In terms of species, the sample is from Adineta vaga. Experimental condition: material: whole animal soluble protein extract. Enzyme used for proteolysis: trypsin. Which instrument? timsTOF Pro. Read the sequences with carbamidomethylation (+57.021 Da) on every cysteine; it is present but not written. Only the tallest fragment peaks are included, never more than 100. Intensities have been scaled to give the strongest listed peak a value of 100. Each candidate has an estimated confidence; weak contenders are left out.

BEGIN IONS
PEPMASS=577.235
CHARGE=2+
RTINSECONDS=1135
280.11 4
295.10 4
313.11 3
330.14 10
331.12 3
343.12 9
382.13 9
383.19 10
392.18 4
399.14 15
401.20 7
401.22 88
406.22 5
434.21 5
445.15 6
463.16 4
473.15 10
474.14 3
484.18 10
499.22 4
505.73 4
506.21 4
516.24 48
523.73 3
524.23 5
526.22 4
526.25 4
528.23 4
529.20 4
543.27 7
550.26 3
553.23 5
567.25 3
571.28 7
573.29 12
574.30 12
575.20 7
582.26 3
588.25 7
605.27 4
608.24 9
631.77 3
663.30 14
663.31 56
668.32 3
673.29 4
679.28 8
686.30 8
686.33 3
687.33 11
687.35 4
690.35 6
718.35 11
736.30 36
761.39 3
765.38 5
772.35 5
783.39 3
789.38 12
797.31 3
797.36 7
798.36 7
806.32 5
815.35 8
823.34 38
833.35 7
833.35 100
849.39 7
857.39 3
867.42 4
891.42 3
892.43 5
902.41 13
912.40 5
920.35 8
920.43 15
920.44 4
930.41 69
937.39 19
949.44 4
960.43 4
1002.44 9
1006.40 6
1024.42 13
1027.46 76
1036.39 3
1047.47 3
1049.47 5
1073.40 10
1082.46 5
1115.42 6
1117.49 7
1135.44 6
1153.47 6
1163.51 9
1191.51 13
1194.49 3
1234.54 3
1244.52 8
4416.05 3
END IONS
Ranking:
1. ESNCFDPER [very strong, 99%]
Molecular formula: C46H68N14O19S
Calculated mass: 1152.4506 Da
Intensity explained: 28%
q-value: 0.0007
Observed mass: 1152.455 Da
Order not shown by the fragments: P7-R9
Fragment annotation: b(3)-H2O 313.11, b(3) 331.12, y(3) 401.22, b(4)-H2O 473.15, b(4)-NH3 474.14, y(4)-NH3 499.22, y(4) 516.24, y(5) 663.31, y(6)-NH3 806.32, y(6) 823.34, y(7)-NH3 920.35, y(7) 937.39, y(8)-H2O 1006.40, y(8) 1024.42, parent 1153.47